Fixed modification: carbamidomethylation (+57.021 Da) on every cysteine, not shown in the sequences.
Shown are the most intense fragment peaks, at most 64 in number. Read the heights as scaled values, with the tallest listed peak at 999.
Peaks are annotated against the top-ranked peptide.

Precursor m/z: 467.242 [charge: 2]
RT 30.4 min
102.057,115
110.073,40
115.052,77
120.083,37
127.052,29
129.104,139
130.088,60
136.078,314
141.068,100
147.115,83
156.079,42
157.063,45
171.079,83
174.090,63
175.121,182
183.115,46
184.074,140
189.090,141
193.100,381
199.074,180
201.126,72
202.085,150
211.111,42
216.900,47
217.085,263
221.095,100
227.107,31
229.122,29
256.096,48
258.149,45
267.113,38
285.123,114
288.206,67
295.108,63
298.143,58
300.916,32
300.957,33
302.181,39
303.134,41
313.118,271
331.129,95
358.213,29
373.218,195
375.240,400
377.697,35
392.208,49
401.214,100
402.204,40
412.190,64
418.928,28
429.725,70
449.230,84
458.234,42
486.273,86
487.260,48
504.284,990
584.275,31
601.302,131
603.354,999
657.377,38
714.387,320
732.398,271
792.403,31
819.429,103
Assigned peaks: {"y1 +R": 175.121, "y2 +L": 288.206, "y3 +S": 375.240, "y4 +E": 504.284, "y5 +V": 603.354, "y5++": 302.181, "y6 +E": 732.398, "y7 +S": 819.429, "b2 +GG": 115.052, "b3 +S": 202.085, "b4 +E": 331.129, "y3-NH3": 358.213, "y4-H2O": 486.273, "y4-NH3": 487.260, "y6-H2O": 714.387, "y7-H2O++": 401.214, "y8-H2O++": 429.725, "b3-H2O": 184.074, "b4-H2O": 313.118, "b5-H2O": 412.190, "a3": 174.090, "a4": 303.134, "prec-H2O++": 458.234, "int. SL-H2O": 183.115, "int. SE-CO": 189.090, "int. SE-H2O": 199.074, "int. SL": 201.126, "int. EV-H2O": 211.111, "int. SE": 217.085, "int. EV": 229.122, "imm(E)": 102.057}
Sequence: GGSEVESLR
How sure: secure
Monoisotopic mass: 932.4563 Da
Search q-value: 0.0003
Neutral mass: 932.469 Da
Order not shown by the fragments: none

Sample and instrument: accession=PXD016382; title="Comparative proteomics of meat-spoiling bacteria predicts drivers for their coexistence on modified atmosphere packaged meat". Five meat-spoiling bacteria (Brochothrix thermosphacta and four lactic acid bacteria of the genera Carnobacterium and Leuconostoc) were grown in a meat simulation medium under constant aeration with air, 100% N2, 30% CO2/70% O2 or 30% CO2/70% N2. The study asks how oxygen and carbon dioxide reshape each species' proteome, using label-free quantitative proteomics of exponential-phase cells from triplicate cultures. Conditions of this sample: material: bacterial cells; medium: meat simulation medium; time: exponential growth phase. Digestion was done with trypsin. Mass spectrometer: Q Exactive HF-X. Fragmentation method: HCD.